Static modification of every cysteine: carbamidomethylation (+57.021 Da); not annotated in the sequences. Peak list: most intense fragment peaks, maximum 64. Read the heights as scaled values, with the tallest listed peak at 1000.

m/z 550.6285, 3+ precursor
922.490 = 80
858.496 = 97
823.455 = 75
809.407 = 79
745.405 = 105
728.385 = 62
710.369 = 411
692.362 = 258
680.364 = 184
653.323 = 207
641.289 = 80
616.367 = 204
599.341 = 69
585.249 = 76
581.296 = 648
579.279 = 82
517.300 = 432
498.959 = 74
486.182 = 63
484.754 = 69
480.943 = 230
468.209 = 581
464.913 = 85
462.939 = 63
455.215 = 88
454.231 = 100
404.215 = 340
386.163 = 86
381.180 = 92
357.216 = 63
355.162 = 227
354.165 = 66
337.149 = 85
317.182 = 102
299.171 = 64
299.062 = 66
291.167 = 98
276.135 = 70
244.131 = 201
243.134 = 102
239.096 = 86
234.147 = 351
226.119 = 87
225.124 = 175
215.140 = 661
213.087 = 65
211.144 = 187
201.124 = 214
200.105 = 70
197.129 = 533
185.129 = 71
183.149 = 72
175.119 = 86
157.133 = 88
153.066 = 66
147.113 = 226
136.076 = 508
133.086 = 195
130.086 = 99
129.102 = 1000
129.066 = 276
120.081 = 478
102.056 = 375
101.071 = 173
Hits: {"EIEDKILEVLSM(ox)SK": "99%"}
PTMs: oxidation on M12; Molecular formula: C71H124N16O26S; Species: Homo sapiens; Observed mass: 1648.864 Da
Ion assignments:
- 129.10: y1-H2O
- 215.14: a2
- 581.30: y5
- 468.21: y4
- 517.30: y5-CH4SO
- 710.37: b6-H2O
- 102.06: a1
- 234.15: y2
- 404.22: y4-CH4SO
- 147.11: y1
- 616.37: y6-CH4SO
- 680.36: y6
- 225.12: b2-H2O
- 745.41: y7-CH4SO
- 243.13: b2
- 317.18: y3-CH4SO
- 130.09: y1-NH3
- 858.50: y8-CH4SO
- 381.18: y3
- 922.49: y8
- 809.41: y7
- 823.46: b7-H2O
- 354.17: b3-H2O
- 357.22: internal DKI
- 728.39: b6

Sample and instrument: Sample from Homo sapiens. Sample conditions: material: ejaculated spermatozoa. Proteolysis was carried out with trypsin. Fragmentation by HCD.